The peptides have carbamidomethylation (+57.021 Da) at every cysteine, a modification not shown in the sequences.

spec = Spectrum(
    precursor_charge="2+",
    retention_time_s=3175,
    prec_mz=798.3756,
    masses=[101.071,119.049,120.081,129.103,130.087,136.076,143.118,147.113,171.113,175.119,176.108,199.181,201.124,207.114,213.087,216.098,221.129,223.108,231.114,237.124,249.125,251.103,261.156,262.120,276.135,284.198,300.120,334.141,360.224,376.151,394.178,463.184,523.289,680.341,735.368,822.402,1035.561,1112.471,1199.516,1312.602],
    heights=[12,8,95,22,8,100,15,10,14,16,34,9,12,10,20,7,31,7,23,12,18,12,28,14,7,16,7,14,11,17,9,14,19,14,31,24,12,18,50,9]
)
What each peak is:
m/z 101.071: Q immonium
m/z 120.081: F immonium
m/z 129.103: y1-18
m/z 130.087: y1-17
m/z 136.076: Y immonium
m/z 147.113: y1
m/z 213.087: PD internal
m/z 216.098: QS internal
m/z 221.129: a2
m/z 223.108: YS-28 internal
m/z 231.114: b2-18
m/z 249.125: b2
m/z 251.103: YS internal
m/z 261.156: y2
m/z 276.135: FQ internal
m/z 300.120: SPD internal
m/z 360.224: y3
m/z 376.151: PDY internal
m/z 394.178: b3-18
m/z 463.184: SPDY internal
m/z 523.289: y4
m/z 735.368: y6
m/z 822.402: y7
Proposed sequence: FTYSFQSPDYVNK 0.99
Modifications: none | Monoisotopic mass: 1594.7304 Da | Error: +3.9 ppm | Explained intensity: 66% | From protein: Acetate kinase (ackA, A0AA87TG05) | Protein positions: 410-422 | Stretches of unproven order: F1-T2, Y3-Q6, P8-D9

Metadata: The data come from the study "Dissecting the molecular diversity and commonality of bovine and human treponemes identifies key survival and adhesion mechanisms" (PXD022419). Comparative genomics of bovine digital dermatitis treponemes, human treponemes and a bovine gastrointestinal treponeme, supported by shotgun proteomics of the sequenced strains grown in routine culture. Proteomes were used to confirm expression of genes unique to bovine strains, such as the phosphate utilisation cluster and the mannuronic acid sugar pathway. Experimental condition: organism: Treponema sp. T19; material: cell pellet. Proteins were proteolysed with trypsin. MS/MS acquired on Q Exactive.